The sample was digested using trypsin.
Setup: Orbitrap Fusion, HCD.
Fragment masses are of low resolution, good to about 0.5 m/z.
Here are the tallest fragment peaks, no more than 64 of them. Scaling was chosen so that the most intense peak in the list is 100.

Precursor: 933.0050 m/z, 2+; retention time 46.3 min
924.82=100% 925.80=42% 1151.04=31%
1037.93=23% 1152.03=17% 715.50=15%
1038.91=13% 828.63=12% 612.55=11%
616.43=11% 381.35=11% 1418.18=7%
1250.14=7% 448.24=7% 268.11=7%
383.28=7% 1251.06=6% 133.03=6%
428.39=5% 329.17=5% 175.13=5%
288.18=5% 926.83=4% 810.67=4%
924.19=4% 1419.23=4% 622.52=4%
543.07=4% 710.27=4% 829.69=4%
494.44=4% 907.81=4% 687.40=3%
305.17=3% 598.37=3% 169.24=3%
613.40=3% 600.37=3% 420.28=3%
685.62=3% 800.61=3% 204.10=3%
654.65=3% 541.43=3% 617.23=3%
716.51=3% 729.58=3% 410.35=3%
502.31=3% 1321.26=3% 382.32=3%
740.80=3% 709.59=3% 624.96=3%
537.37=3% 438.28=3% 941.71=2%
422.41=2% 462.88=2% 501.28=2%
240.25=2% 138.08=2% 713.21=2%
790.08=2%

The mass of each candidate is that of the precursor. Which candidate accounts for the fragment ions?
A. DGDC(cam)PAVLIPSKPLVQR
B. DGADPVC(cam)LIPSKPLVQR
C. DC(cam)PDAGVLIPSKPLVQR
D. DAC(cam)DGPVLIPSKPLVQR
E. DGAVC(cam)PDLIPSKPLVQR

Option A. b and y ions matched in the spectrum: 18 for A, 11 for B, 14 for C, 14 for D and 12 for E.

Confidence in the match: 99%
Fragment assignments: {"b3+": 288.18, "a4+": 420.28, "b4+": 448.24, "b6-H2O+": 598.37, "y5+": 612.55, "y5+ M+1": 613.40, "b6+": 616.43, "b6+ M+1": 617.23, "a7+": 687.40, "b7+": 715.50, "b7+ M+1": 716.51, "y6+": 740.80, "a8+": 800.61, "b8+": 828.63, "b8+ M+1": 829.69, "y8-NH3+": 907.81, "precursor-H2O++": 924.19, "y8+": 924.82, "y8+ M+1": 925.80, "b9+": 941.71, "y9+": 1037.93, "y9+ M+1": 1038.91, "y10+": 1151.04, "y10+ M+1": 1152.03, "y11+": 1250.14, "y11+ M+1": 1251.06, "y12+": 1321.26, "y13+": 1418.18, "y13+ M+1": 1419.23}